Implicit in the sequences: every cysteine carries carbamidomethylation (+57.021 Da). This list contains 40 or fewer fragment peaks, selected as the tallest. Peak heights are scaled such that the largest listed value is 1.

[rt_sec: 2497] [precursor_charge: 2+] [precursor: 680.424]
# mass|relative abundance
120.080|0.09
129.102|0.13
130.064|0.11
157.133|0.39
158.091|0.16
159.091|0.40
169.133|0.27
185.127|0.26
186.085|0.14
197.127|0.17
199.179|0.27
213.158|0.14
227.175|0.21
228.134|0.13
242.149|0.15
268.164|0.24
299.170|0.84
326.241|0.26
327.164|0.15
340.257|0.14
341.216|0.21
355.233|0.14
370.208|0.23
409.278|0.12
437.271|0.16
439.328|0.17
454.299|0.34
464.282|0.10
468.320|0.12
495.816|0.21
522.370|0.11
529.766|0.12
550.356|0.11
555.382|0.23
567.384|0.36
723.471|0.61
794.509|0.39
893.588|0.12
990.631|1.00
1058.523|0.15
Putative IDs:
1) AINAPVAPAPVVIK - 99%
Elemental formula: C64H110N16O16; Explained intensity: 61%; Bond coverage: 7 of 13; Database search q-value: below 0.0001; Source protein: Sop-2-related protein 1 (sor-1, P34619); Location: 426-439; Stretches of unproven order: A1-I2, P8-A9, P10-K14
Fragment assignments: [(129.102, "y1-H2O"), (157.133, "a2"), (158.091, "NA-CO internal"), (169.133, "PV-CO internal"), (185.127, "b2"), (186.085, "NA internal"), (197.127, "PV internal"), (213.158, "VI internal"), (228.134, "IN internal"), (268.164, "APV internal"), (299.170, "b3"), (370.208, "b4"), (409.278, "PVVI internal"), (464.282, "PAPVV internal"), (495.816, "y10^2"), (555.382, "y5"), (723.471, "y7"), (794.509, "y8"), (893.588, "y9"), (990.631, "y10")]

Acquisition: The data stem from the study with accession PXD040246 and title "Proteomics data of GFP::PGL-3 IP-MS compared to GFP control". Derived from Caenorhabditis elegans. Sample conditions: material: embryos; treatment: heat stress (26 °C); extract: GFP-Trap immunoprecipitation. Peptides were generated by digestion with trypsin. Run on Orbitrap Exploris 480, fragmented with HCD.